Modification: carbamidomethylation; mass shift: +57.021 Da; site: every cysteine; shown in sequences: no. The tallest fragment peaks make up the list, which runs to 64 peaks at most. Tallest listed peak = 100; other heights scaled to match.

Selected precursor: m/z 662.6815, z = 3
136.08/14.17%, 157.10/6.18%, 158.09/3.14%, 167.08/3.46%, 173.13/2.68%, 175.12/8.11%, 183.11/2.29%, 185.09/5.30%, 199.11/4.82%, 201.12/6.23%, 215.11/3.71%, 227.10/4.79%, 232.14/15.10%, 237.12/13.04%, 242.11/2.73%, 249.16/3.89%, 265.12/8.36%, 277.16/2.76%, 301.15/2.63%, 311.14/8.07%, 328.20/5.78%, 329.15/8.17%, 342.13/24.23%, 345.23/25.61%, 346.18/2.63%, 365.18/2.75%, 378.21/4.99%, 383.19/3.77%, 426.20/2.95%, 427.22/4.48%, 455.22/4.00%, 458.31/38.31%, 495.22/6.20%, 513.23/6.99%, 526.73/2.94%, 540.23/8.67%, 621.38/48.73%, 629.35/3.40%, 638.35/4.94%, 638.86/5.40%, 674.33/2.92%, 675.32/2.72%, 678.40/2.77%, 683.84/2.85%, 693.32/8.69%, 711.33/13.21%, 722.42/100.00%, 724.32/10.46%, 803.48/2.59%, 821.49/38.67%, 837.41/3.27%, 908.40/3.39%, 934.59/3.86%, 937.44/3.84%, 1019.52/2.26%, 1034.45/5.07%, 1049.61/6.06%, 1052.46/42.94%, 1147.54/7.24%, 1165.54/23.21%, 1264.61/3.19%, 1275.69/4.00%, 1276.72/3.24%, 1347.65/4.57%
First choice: SGPSPSPTPEDIVTYILGR [very strong, 98%]
PTMs: none
Elemental formula: C88H140N22O30
Calculated monoisotopic mass: 1985.0106 Da
Explained intensity: 93%
Bonds covered: 14 of 18
Organism: Homo sapiens
Order not fixed by the main ion series: S1-P3, P7-T8, P9-E10
Assignments:
ion	m/z
imm(Y)	136.08
internal PS-CO	157.10
y1-NH3	158.09
internal PS-H2O	167.08
internal VT-CO	173.13
y1	175.12
internal VT-H2O	183.11
internal PS	185.09
internal PT	199.11
internal VT	201.12
y2-NH3	215.11
internal PE	227.10
y2	232.14
internal TY-CO	237.12
b3	242.11
internal YI-CO	249.16
internal TY	265.12
internal YI	277.16
a4	301.15
b4-H2O	311.14
y3-NH3	328.20
b4	329.15
internal PED	342.13
y3	345.23
internal TYI	378.21
internal PSPT	383.19
b5	426.20
internal PEDI	455.22
y4	458.31
b6-H2O	495.22
b6	513.23
internal PTPED	540.23
y5	621.38
y11-H2O++	629.35
y11++	638.35
y11++ 13C	638.86
b8-H2O	693.32
b8	711.33
y6	722.42
y7-H2O	803.48
y7	821.49
y8	934.59
b10	937.44
b11-H2O	1034.45
y9	1049.61
b11	1052.46
b12-H2O	1147.54
b12	1165.54
b13	1264.61
y11	1275.69
b14-H2O	1347.65

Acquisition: In terms of species, the sample is from Homo sapiens. Fragmentation technique: HCD.